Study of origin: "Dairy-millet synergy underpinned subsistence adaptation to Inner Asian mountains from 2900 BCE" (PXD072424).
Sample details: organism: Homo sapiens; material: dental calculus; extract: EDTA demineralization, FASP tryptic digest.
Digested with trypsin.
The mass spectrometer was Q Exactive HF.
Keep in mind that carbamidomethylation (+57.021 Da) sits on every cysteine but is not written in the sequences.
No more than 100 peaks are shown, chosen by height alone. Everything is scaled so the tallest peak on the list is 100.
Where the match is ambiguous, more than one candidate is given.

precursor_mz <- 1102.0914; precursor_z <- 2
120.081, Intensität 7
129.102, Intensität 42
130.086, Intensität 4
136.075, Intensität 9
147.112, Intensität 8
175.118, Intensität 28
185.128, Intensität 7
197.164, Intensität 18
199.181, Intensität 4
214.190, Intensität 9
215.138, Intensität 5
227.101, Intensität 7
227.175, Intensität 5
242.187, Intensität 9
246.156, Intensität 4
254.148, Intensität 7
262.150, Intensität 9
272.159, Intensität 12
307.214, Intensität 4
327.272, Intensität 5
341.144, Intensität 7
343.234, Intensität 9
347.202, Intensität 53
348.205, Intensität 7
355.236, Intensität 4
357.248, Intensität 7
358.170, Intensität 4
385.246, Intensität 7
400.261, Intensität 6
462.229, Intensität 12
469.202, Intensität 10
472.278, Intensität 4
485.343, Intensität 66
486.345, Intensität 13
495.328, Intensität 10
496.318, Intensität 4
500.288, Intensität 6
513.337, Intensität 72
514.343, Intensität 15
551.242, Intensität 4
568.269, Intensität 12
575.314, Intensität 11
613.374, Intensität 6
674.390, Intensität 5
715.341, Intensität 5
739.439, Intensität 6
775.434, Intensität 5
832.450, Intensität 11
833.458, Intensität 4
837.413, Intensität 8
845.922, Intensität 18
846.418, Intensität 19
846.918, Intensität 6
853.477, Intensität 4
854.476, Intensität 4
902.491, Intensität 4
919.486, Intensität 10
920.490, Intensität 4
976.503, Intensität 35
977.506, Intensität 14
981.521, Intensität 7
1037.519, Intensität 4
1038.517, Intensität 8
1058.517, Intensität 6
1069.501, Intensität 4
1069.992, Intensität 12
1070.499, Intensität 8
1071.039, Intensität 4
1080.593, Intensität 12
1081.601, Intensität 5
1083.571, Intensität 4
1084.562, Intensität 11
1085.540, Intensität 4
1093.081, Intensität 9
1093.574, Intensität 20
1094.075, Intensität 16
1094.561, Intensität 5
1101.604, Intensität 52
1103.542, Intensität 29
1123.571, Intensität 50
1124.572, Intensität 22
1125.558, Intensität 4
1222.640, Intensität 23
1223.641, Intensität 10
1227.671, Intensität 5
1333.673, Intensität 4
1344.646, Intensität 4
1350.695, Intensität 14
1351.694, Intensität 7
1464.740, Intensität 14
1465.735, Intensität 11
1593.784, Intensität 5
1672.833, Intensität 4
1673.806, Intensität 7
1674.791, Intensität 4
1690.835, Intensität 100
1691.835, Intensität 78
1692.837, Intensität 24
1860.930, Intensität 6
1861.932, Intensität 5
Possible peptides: not identified
Neutral mass: 2202.168 Da